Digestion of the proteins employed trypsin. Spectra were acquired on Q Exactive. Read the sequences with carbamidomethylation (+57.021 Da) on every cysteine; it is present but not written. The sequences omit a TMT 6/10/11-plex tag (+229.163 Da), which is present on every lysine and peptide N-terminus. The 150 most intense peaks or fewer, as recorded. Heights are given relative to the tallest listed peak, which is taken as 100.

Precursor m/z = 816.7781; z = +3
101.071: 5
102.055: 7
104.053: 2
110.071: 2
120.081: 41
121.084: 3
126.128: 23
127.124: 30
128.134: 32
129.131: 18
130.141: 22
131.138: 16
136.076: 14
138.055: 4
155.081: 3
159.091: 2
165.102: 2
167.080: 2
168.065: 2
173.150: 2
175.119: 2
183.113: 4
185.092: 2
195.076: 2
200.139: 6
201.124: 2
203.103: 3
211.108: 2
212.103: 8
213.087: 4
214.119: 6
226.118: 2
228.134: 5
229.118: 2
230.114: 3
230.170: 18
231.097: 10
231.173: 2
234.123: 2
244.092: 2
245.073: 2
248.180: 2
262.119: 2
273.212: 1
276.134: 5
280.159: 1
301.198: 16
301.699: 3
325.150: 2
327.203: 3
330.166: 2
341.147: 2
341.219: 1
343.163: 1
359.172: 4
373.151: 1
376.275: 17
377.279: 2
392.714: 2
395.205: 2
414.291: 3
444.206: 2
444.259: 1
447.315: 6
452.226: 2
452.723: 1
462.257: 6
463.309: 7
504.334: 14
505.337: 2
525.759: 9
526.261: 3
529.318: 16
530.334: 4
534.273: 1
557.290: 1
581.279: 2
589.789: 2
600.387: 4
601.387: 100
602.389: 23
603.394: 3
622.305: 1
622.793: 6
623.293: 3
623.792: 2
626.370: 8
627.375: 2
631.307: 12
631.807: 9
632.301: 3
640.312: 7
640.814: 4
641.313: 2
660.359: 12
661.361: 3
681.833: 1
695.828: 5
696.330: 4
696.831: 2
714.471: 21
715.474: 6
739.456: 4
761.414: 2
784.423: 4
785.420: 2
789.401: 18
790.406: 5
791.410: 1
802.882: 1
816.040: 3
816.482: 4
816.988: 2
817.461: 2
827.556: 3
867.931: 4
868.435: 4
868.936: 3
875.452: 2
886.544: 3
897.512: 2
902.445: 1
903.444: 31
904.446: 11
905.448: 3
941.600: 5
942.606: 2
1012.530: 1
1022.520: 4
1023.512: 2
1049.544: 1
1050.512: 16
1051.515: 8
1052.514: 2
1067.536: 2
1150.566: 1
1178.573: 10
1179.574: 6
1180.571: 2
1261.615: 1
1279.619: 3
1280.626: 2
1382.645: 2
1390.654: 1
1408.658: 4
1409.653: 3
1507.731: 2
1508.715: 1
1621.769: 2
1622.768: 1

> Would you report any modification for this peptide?
No reportable modification.

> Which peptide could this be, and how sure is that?
ALDMENFQTEVNILPGAK (prob. 0.99)

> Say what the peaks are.
* 101.071 = Imm-Q
* 102.055 = Imm-E
* 104.053 = Imm-M
* 120.081 = Imm-F
* 121.084 = Imm-F iso1
* 126.128 = reporter
* 127.124 = reporter
* 128.134 = reporter
* 129.131 = reporter
* 130.141 = reporter
* 131.138 = reporter
* 155.081 = internal-PG
* 200.139 = internal-NI-CO
* 201.124 = internal-LD-CO
* 203.103 = internal-TE-CO
* 212.103 = internal-QT-H2O
* 213.087 = internal-TE-H2O
* 214.119 = internal-VN
* 226.118 = internal-PGA
* 228.134 = internal-NI
* 229.118 = internal-LD
* 230.114 = internal-QT
* 230.170 = whole tag
* 231.097 = internal-TE
* 231.173 = whole tag iso1
* 234.123 = internal-NF-CO
* 244.092 = internal-EN
* 262.119 = internal-NF
* 273.212 = a1
* 276.134 = internal-FQ
* 301.198 = y4 2+
* 301.699 = y4 2+ iso1
* 325.150 = internal-EVN-H2O
* 327.203 = internal-VNI
* 330.166 = internal-TEV
* 341.219 = internal-NIL
* 343.163 = internal-EVN
* 376.275 = y1
* 377.279 = y1 iso1
* 414.291 = b2
* 444.206 = internal-TEVN
* 447.315 = y2
* 504.334 = y3
* 505.337 = y3 iso1
* 529.318 = b3
* 601.387 = y4
* 602.389 = y4 iso1
* 603.394 = y4 iso2
* 660.359 = b4
* 661.361 = b4 iso1
* 714.471 = y5
* 715.474 = y5 iso1
* 789.401 = b5
* 790.406 = b5 iso1
* 791.410 = b5 iso2
* 827.556 = y6
* 875.452 = a6
* 903.444 = b6
* 904.446 = b6 iso1
* 905.448 = b6 iso2
* 941.600 = y7
* 942.606 = y7 iso1
* 1022.520 = a7
* 1050.512 = b7
* 1051.515 = b7 iso1
* 1052.514 = b7 iso2
* 1178.573 = b8
* 1179.574 = b8 iso1
* 1180.571 = b8 iso2
* 1261.615 = b9-H2O
* 1279.619 = b9
* 1280.626 = b9 iso1
* 1390.654 = b10-H2O
* 1408.658 = b10
* 1409.653 = b10 iso1
* 1507.731 = b11
* 1621.769 = b12
* 1622.768 = b12 iso1
Apparently also in the isolation window: MTPPQLDEDGSYFLYSK (3+), giving b2 462.257, y2 463.309, y3 626.370, y4 739.456, b5 784.423, b6 897.512, b7 1012.530